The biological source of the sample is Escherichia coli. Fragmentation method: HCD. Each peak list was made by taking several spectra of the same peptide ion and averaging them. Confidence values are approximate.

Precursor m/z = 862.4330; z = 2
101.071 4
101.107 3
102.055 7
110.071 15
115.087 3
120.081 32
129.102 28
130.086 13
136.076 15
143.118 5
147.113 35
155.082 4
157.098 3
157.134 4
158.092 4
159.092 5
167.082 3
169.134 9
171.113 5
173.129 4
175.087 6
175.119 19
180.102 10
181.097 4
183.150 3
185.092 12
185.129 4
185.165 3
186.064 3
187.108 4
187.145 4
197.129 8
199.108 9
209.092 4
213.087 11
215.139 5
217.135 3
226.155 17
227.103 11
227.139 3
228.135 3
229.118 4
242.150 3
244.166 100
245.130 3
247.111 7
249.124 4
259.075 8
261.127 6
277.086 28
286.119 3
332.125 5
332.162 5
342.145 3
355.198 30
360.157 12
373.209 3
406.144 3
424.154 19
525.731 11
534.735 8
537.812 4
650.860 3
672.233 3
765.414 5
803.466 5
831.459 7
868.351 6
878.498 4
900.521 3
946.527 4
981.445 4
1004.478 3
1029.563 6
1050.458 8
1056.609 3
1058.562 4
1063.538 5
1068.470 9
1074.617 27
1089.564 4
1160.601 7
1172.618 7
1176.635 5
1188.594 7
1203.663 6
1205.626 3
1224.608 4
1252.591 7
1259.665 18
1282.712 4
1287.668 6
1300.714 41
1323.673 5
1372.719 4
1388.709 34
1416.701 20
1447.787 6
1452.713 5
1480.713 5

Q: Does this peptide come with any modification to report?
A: Yes. Reportable: oxidation on M1 and a sodium ion in place of a proton on E5.

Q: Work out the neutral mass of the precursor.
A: The calculation (m/z − 1.00728) × 2 returns 1722.851 Da.

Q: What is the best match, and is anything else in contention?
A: M[Oxidation]EFPEPVISIAVEPK + a sodium ion in place of a proton (+21.982 Da) (site open) (99%)

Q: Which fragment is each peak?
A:
imm K 101.107
imm E 102.055
imm F 120.081
y1-18 129.102
y1-17 130.086
AV-28 internal 143.118
y1 147.113
IA-28 internal 157.134
PV-28 internal 169.134
AV internal 171.113
IA internal 185.129
PV internal 197.129
EP-28 internal 199.108
EP-18 internal 209.092
b2-64 213.087
FP-28 internal 217.135
y2-18 226.155
EP internal 227.103
y2-17 227.139
VE internal 229.118
y2 244.166
FP internal 245.130
b2-18 259.075
b2 277.086
y3-18 355.198
b3-64 360.157
y3 373.209
b3-18 406.144
b3 424.154
y12^2 650.860
b5 672.233
b7 868.351
b8 981.445
b9-64 1004.478
b9-18 1050.458
b9 1068.470
b11-64 1188.594
y11 1203.663
a11 1224.608
b11 1252.591
y12-18 1282.712
b12-64 1287.668
y12 1300.714
b13-64 1416.701
y13 1447.787
a13 1452.713
b13 1480.713

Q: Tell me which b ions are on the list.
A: b2, b3, b5, b7, b8, b9, b11 and b13.

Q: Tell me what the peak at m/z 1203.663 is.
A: The ion y11 accounts for m/z 1203.663: the last 11 residues (EPVISIAVEPK), charge 1+.